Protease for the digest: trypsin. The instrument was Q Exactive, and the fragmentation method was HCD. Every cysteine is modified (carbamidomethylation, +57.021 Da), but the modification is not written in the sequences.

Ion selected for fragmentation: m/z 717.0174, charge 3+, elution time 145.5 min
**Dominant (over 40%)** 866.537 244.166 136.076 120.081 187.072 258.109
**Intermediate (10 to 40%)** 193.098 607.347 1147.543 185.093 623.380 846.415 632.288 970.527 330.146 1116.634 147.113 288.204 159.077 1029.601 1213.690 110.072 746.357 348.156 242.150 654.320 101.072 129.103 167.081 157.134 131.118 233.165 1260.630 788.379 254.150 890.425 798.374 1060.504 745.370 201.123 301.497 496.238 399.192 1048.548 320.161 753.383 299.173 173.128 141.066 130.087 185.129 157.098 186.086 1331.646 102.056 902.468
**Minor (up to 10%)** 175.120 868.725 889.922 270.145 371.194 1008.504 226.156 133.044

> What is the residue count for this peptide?
The peptide has 20 residues.

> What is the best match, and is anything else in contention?
GEALSSLCALSDVTISTCHK
Probability correct: 90%

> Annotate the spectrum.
{"187.072": "b2", "258.109": "b3", "1147.543": "y10", "846.415": "y7", "632.288": "y5", "147.113": "y1", "159.077": "a2", "110.072": "H immonium", "746.357": "y13^2", "129.103": "y1-H2O", "1260.630": "y11", "890.425": "y16^2 M+1", "1060.504": "y9", "745.370": "y6", "130.087": "y1-NH3", "1331.646": "y12", "102.056": "E immonium", "889.922": "y16^2", "371.194": "b4", "133.044": "C(cam) immonium"}

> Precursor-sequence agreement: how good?
The calculated m/z comes out at 717.0136, for an error of +5.2 ppm.

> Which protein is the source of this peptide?
Mismatch repair endonuclease PMS2 (PMS2, F1NQJ3, Gallus gallus), residues 107 to 126.